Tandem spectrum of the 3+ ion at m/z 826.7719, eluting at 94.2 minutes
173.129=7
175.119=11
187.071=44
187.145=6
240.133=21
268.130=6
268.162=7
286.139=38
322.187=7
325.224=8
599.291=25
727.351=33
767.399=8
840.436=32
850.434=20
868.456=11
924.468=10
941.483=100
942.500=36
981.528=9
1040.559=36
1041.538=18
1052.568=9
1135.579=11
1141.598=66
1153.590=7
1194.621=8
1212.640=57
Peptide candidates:
1. EGVPVKAENQTLATVTLQNYFR [near certain, 99%]
Modifications: none; Molecular formula: C110H176N30O35; Error: +1.0 ppm; Intensity explained: 76%; Cleavages seen: 13 of 21
Assigned peaks: 175.119 is y1 | 187.071 is b2 | 268.130 is b3-18 | 286.139 is b3 | 322.187 is y2 | 325.224 is PVK internal | 599.291 is y4 | 727.351 is y5 | 840.436 is y6 | 924.468 is b9 | 941.483 is y7 | 1040.559 is y8 | 1135.579 is b11-18 | 1141.598 is y9 | 1153.590 is b11 | 1194.621 is y10-18 | 1212.640 is y10

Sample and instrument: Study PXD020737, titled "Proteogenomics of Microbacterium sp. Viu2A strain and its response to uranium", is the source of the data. The sample material stems from Microbacterium sp. Cleavage enzyme: trypsin. Recorded on Q Exactive HF.